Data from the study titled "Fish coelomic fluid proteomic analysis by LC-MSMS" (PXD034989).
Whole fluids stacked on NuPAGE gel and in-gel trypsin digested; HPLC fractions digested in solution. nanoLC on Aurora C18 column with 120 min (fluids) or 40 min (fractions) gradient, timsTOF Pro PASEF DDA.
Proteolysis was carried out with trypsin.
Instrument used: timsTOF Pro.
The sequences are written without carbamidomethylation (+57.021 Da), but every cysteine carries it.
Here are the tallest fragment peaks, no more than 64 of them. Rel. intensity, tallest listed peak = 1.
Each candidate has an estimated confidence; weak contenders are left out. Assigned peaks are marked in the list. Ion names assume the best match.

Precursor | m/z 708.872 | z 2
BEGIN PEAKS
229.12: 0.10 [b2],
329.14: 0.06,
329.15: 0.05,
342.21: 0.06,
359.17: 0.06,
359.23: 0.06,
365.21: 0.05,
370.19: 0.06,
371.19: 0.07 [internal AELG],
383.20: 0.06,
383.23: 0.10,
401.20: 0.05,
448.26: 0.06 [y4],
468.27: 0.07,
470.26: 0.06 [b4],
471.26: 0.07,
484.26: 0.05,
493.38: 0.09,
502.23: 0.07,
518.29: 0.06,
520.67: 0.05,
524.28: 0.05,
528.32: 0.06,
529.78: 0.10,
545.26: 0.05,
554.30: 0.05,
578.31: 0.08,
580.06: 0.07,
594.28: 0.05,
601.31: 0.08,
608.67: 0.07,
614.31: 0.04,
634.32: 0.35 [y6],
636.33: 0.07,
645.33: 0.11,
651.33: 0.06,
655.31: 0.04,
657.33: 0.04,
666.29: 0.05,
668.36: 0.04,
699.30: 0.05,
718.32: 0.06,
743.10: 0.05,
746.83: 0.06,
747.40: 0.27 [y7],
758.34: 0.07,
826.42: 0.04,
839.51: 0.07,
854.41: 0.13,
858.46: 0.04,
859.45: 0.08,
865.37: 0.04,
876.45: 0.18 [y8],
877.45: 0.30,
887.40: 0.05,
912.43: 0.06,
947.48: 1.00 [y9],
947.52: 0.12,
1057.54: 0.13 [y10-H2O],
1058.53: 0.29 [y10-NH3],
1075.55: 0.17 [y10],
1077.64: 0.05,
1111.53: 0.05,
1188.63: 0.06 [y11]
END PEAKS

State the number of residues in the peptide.
It has 13 residues.

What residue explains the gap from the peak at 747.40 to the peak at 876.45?
Here the gap is 129.05, a match for glutamate (E) with its residue mass of 129.04.

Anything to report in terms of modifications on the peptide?
Negative.

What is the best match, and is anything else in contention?
DLLQAELGEMLGK
Reliability: near certain, 99%
Also possible: none close

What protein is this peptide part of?
Ictacalcin-like (LOC115176066, A0A674CU99, Salmo trutta), residues 108 to 120.

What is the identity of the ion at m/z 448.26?
m/z 448.26, ion y4, the last 4 residues (MLGK), charge 1+.

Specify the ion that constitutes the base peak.
m/z 947.48 corresponds to y9, i.e. the last 9 residues (AELGEMLGK), charge 1+.